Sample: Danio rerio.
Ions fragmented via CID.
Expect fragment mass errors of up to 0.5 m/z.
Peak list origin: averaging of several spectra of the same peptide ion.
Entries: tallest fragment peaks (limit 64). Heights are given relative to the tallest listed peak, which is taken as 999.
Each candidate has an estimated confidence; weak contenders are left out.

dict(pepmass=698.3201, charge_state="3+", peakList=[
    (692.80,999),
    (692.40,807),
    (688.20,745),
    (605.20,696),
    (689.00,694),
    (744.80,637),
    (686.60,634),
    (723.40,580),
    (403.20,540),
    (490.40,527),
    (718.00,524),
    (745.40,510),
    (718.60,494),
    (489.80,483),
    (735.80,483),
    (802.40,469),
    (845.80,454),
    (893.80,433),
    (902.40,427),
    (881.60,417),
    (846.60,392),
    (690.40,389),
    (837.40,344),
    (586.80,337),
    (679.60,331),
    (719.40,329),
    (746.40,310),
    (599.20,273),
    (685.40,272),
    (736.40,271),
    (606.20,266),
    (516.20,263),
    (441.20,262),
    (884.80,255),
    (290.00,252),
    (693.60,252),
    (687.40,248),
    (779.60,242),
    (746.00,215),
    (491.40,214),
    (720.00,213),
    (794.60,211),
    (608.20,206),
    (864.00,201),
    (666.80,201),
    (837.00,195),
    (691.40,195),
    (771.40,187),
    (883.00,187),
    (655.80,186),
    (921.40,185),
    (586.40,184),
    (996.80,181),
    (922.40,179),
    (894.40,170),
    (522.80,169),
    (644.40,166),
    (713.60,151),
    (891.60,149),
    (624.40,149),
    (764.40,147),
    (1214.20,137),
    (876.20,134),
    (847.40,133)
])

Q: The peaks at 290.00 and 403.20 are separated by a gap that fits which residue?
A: A residue mass of 113.08, that of leucine or isoleucine (L/I), matches the observed gap of 113.20.

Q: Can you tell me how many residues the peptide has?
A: 17 residues.

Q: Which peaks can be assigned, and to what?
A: [(290.00, "y2"), (403.20, "y3"), (441.20, "y7++"), (490.40, "y4"), (491.40, "y4 isotope"), (516.20, "b4-H2O or b9-H2O++"), (522.80, "y8++"), (586.80, "y9++"), (605.20, "y5"), (606.20, "y5 isotope"), (688.20, "b11++"), (692.40, "parent-H2O+++"), (723.40, "y12++"), (735.80, "b12-H2O++"), (744.80, "b12++"), (802.40, "b13++"), (837.00, "y14++ or b14-H2O++"), (845.80, "b14++"), (881.60, "y7"), (902.40, "b15++"), (921.40, "b8")]

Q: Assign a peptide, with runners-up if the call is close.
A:
- EYQLNDSAQYYLDSLDR, probability 99%

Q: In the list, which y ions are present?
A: y2, y3, y4, y5, y7, y8, y9 and y12.

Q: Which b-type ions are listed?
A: b8, b11, b12, b13, b14 and b15.

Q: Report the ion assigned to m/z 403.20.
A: At m/z 403.20 the ion is y3, which denotes the last 3 residues (LDR), charge 1+.